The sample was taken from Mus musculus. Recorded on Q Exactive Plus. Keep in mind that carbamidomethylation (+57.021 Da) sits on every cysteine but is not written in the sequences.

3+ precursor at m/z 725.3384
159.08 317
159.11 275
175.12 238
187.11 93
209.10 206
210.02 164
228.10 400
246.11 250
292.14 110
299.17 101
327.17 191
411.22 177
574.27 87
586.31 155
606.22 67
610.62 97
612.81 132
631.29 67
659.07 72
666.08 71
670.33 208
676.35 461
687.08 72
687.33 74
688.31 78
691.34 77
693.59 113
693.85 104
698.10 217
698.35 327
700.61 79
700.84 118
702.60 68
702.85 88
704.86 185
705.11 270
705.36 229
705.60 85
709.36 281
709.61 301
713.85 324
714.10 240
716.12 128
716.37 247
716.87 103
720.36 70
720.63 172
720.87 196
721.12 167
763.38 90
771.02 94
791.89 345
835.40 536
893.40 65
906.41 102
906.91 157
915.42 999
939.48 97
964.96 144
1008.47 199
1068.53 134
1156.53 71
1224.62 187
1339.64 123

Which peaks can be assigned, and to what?
y7 (939.48) | y8 (1068.53) | y10 (1224.62) | y10 2+ (612.81) | y11 (1339.64) | y11 2+ (670.33) | y13 2+ (763.38) | y14 2+ (791.89) | y15 2+ (835.40) | y16 2+ (915.42) | y17 2+ (964.96) | y18 2+ (1008.47) | b2 (159.08) | b3 (246.11) | y16-H2O 2+ (906.41) | y16-NH3 2+ (906.91) | b3-H2O (228.10) | b4-H2O (327.17)

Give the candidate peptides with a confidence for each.
SASVCSGSVDGVEYSERKEK
Probability: 99%

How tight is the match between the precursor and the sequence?
The calculated value is m/z 725.3392, and the resulting error is -1.1 ppm.

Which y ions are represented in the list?
y7, y8, y10, y11, y13, y14, y15, y16, y17 and y18.

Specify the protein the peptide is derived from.
TATA box-binding protein-associated factor RNA polymerase I subunit B (Taf1b, P97358), residues 183 to 202.

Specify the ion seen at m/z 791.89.
That's y14 2+ at m/z 791.89, in other words the last 14 residues (GSVDGVEYSERKEK), charge 2+.